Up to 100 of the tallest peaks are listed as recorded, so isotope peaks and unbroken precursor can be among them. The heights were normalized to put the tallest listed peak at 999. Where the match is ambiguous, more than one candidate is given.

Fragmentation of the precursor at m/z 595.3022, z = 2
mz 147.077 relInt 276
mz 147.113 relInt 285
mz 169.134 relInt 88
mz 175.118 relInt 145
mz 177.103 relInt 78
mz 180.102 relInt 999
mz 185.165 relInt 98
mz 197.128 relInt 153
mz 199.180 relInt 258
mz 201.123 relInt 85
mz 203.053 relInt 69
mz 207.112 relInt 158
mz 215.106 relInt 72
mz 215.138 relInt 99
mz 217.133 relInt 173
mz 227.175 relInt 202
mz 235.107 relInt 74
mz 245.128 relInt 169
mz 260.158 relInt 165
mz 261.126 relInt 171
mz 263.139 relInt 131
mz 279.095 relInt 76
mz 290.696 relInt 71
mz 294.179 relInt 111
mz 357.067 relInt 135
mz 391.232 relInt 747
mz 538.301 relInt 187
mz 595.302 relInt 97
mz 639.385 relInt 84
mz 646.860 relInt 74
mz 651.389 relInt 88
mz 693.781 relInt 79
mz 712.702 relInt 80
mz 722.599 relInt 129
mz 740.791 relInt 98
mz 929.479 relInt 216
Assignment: IM(ox)YDIFPFK
Estimated confidence: near certain
Runners-up: none
Mods: oxidation on M2
Calculated mass: 1188.5889 Da
Intensity explained: 33%
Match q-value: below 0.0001
Protein: Integrator complex subunit 13 (INTS13, Q9NVM9)
Precursor neutral mass: 1188.590 Da
Order not fixed by the main ion series: I1-M2, Y3-D4
What each peak is:
  147.113 y1
  197.128 b2-CH4SO
  261.126 b2
  294.179 y2
  391.232 y3
  538.301 y4
  595.302 parent++
  651.389 y5
  929.479 y7

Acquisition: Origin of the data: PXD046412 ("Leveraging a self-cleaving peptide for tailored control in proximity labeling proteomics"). The sample originates from Homo sapiens. Recorded for this sample: material: cells; extract: streptavidin pull-down of biotinylated proteins. Enzymatic digestion was performed using trypsin. The spectra were recorded on Q Exactive HF. Where isotope peaks gave a fragment's charge, it was converted to its singly charged m/z.